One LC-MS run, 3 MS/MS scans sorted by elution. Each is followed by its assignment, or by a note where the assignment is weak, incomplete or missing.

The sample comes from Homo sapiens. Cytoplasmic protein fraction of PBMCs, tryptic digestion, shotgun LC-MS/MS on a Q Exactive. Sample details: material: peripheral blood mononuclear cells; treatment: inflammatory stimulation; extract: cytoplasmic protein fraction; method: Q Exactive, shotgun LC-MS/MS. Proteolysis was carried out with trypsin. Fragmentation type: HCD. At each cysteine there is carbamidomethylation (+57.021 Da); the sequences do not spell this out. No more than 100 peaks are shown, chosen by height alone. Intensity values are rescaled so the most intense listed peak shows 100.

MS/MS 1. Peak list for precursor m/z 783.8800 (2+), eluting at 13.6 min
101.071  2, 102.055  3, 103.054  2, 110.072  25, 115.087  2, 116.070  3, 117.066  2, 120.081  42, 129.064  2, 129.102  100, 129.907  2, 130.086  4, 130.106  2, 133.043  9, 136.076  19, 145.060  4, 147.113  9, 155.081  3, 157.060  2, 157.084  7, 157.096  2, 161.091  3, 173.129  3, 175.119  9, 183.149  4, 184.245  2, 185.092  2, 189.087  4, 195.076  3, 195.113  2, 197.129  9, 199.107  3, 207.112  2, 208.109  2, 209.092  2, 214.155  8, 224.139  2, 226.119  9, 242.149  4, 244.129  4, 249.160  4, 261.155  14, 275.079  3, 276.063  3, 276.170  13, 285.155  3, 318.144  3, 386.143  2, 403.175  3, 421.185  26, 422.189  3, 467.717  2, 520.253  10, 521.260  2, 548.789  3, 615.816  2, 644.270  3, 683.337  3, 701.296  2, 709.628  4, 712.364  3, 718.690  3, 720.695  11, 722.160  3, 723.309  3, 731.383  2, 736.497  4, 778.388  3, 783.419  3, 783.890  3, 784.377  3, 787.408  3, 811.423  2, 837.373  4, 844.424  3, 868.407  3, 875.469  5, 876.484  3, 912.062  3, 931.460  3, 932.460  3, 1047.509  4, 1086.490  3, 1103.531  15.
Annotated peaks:
147.113 y1 +K
261.155 y2 +N
421.185 y3 +C
520.253 y4 +V
787.408 y7 +GPL
844.424 y8 +G
931.460 y9 +S
189.087 b2 +TS
837.373 b9
467.717 b10++ +P
1047.509 b11 +L
129.102 y1-H2O
130.086 y1-NH3
244.129 y2-NH3
403.175 y3-H2O
1086.490 y11-NH3
318.144 b3-H2O
161.091 a2
120.081 imm. F
133.043 imm. C(cam)
130.106 y1-H2O 13C
422.189 y3 13C
521.260 y4 13C
932.460 y9 13C
Sequence: TSFKGDSGGPLVCNK (near certain)
Modifications: only the fixed ones
Calculated mass: 1565.7508 Da
Precursor error: -3.4 ppm

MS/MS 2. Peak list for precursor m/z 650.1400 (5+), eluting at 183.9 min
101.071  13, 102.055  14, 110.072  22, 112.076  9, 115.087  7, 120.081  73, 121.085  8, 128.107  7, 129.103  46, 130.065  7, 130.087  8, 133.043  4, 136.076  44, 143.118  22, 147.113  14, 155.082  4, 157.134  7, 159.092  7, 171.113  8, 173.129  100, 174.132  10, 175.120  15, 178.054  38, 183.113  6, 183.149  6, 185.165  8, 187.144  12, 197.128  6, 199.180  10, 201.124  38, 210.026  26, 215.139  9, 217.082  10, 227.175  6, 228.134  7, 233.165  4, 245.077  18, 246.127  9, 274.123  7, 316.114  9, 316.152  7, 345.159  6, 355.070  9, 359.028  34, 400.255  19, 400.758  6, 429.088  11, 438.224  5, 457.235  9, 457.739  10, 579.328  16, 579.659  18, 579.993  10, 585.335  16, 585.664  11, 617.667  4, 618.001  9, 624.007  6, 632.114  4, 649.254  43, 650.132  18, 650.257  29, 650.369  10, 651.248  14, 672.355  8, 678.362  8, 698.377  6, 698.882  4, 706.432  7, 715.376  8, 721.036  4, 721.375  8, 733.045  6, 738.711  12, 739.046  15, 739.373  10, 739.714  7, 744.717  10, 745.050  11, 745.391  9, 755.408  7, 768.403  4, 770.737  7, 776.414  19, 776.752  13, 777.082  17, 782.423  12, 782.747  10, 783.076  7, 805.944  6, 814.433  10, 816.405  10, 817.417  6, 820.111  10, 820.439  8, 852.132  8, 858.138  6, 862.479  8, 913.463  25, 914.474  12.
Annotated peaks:
175.120 y1 +R
215.139 y5+++
400.255 y6++ +R
585.335 y15+++
201.124 b2 +TV
316.152 b3 +D
183.113 b2-H2O
173.129 a2
316.114 internal DEA
345.159 internal ACL
101.071 imm. Q
102.055 imm. E
133.043 imm. C(cam)
136.076 imm. Y
174.132 a2 13C
400.758 y6++ 13C
Sequence: TVDEACLLLAEYNGRLAAELEDRRQLAR picked at isotope +1 (toss-up)

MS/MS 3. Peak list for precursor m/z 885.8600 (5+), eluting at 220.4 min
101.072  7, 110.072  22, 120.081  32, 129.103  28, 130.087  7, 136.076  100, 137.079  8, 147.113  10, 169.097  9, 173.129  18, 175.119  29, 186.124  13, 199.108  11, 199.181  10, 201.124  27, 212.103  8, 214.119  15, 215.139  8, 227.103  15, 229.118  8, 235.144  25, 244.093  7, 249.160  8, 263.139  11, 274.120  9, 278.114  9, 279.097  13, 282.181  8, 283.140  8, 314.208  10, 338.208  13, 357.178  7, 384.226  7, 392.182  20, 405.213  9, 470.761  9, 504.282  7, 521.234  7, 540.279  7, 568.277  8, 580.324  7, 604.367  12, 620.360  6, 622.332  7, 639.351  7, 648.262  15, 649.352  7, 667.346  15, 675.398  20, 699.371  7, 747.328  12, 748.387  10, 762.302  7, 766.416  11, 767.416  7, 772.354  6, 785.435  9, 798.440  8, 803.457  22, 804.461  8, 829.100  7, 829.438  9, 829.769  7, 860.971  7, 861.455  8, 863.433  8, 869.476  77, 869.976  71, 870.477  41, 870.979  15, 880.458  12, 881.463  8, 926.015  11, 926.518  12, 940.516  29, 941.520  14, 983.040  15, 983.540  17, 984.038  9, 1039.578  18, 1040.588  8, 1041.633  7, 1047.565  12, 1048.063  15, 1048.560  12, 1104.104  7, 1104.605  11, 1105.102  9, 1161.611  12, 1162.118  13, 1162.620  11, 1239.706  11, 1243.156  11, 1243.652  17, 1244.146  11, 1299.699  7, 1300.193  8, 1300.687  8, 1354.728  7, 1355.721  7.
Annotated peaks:
175.119 y1 +R
604.367 y5
675.398 y6 +A
803.457 y7 +Q
940.516 y8 +H
470.761 y8++
1039.578 y9 +V
1239.706 y11 +SI
620.360 y11++
1354.728 y12 +D
785.435 y14++ +SK
869.476 y16++ +PA
926.015 y17++ +L
983.040 y18++ +N
1047.565 y19++ +E
1104.104 y20++ +L
1161.611 y21++ +D
1243.156 y22++ +Y
829.100 y22+++
1299.699 y23++ +L
263.139 b2 +VY
667.346 b6
766.416 b7 +V
880.458 b8 +N
860.971 y16-NH3++
863.433 b8-NH3
235.144 a2
639.351 a6
169.097 internal PA
173.129 internal SL-CO
186.124 internal VN-CO
199.108 internal PE-CO
201.124 internal SL
212.103 internal NP
214.119 internal VN
227.103 internal PE
229.118 internal DL
244.093 internal EN
278.114 internal YN
279.097 internal YD
282.181 internal LPA
314.208 internal SLL
357.178 internal LEN
384.226 internal PASK
392.182 internal LYD
405.213 internal GSFL
648.262 internal PESGYN
101.072 imm. Q
110.072 imm. H
120.081 imm. F
136.076 imm. Y
137.079 imm. Y 13C
767.416 b7 13C
804.461 y7 13C
829.438 y22+++ 13C
829.769 y22+++ 13C2
869.976 y16++ 13C
870.477 y16++ 13C2
870.979 y16++ 13C3
881.463 b8 13C
926.518 y17++ 13C
941.520 y8 13C
983.540 y18++ 13C
984.038 y18++ 13C2
1040.588 y9 13C
1048.063 y19++ 13C
1048.560 y19++ 13C2
1104.605 y20++ 13C
1105.102 y20++ 13C2
1162.118 y21++ 13C
1162.620 y21++ 13C2
1243.652 y22++ 13C
1244.146 y22++ 13C2
1300.193 y23++ 13C
1300.687 y23++ 13C2
1355.721 y12 13C
Sequence: VYGSFLVNPESGYNVSLLYDLENLPASKDSIVHQAGMLKR picked at isotope +1 (very likely)
Modifications: none
Calculated mass: 4423.2522 Da